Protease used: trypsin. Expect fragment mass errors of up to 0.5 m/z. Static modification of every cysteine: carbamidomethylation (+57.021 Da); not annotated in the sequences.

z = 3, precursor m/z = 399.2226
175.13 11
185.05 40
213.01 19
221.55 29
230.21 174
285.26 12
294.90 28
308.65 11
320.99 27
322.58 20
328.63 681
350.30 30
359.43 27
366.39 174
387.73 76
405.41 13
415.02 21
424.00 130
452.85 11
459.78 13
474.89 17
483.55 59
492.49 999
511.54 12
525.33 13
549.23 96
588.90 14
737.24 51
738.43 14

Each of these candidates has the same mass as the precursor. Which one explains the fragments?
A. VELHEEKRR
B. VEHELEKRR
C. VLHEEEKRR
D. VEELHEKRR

C - VLHEEEKRR. Matched b and y ions per candidate: 8 for A, 8 for B, 12 for C and 7 for D.

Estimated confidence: near certain
Peak labels:
- a2, 185.05
- y3 2+, 230.21
- y4 2+, 294.90
- y7 3+, 328.63
- b3, 350.30
- y5 2+, 359.43
- y8 3+, 366.39
- y6 2+, 424.00
- y7 2+, 492.49
- y8 2+, 549.23
- b6, 737.24
- b6 isotope, 738.43